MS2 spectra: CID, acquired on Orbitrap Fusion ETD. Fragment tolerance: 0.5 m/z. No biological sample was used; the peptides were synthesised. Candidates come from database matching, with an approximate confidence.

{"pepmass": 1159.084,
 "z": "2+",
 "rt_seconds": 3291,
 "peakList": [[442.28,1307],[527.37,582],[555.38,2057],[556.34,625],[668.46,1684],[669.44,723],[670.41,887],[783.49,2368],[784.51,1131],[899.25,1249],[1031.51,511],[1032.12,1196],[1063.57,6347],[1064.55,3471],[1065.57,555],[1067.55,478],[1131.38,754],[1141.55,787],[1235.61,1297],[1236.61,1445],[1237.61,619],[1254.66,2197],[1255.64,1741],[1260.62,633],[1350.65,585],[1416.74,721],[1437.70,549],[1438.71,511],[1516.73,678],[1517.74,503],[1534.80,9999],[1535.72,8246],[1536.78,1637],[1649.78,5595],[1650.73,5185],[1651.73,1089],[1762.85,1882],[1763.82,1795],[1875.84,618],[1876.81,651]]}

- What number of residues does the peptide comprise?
  Peptide length = 21 residues.

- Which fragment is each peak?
  - b_4, 442.28
- a_5, 527.37
- b_5, 555.38
- b_5 13C, 556.34
- b_6, 668.46
- b_6 13C, 669.44
- b_7, 783.49
- b_7 13C, 784.51
- y_18^2, 1031.51
- y_9, 1063.57
- y_9 13C, 1064.55
- y_11, 1235.61
- b_12-H2O, 1236.61
- b_12-H2O 13C, 1237.61
- b_12, 1254.66
- b_12 13C, 1255.64
- y_12, 1350.65
- y_13, 1437.70
- b_14, 1438.71
- y_14-H2O, 1516.73
- y_14, 1534.80
- y_14 13C, 1535.72
- y_15, 1649.78
- y_15 13C, 1650.73
- y_16, 1762.85
- y_16 13C, 1763.82
- y_17, 1875.84
- y_17 13C, 1876.81

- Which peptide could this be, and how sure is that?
  1. IAAWLIDPSDATPSFEDLVEK | 99%

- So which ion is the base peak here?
  Assignment for m/z 1534.80: y_14, i.e. the last 14 residues (PSDATPSFEDLVEK), charge 1+.

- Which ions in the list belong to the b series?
  b4, b5, b6, b7, b12 and b14.